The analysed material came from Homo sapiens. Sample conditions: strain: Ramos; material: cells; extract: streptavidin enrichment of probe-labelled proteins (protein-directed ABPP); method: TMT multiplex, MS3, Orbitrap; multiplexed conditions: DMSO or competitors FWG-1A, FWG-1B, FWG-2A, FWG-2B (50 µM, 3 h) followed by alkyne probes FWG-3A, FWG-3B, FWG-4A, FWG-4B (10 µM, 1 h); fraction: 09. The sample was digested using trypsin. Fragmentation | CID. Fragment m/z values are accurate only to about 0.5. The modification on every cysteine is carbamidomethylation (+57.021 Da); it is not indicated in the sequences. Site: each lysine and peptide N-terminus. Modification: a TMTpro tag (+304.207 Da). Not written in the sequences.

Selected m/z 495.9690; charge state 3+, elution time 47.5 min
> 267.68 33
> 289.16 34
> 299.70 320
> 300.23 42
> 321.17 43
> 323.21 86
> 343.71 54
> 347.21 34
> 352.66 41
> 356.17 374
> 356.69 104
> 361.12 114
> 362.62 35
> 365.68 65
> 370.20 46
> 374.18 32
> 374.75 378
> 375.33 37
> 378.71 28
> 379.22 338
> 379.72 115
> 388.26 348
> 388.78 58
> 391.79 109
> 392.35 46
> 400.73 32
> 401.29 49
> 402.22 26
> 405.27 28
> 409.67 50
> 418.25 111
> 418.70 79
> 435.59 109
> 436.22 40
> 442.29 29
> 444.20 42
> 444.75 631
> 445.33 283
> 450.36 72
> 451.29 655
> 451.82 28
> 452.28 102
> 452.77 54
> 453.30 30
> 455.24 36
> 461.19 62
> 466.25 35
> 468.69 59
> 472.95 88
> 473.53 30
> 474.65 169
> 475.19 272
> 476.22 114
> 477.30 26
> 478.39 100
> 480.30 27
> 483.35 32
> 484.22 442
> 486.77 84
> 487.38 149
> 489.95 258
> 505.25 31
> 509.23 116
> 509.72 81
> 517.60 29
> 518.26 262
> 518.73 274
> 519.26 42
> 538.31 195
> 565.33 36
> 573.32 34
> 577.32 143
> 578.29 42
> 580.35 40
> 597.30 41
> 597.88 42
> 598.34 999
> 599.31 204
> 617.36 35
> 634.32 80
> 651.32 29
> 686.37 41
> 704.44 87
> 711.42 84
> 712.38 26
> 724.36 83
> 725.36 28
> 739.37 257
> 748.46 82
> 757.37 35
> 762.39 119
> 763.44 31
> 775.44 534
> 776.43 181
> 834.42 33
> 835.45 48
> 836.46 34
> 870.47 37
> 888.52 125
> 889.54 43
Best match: LAAGSAIM[Oxidation]K [99%]
Modified residues: oxidation on M8
Formula: C53[13C]14H118N12[15N]4O18S
Backbone bonds with an ion: 6 of 8
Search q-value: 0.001
Protein: Sister chromatid cohesion protein PDS5 homolog A (PDS5A, Q29RF7)
Neutral mass: 1484.885 Da
Peak assignments:
299.70 → y2^2
356.17 → y3^2
379.22 → b6-H2O^2
388.26 → b6^2
391.79 → y4^2
418.25 → b1
444.75 → b7^2
451.29 → y1
518.73 → b8^2
598.34 → y2
599.31 → y2 iso1
617.36 → b4
704.44 → b5
711.42 → y3
712.38 → y3 iso1
775.44 → b6
776.43 → b6 iso1
888.52 → b7
889.54 → b7 iso1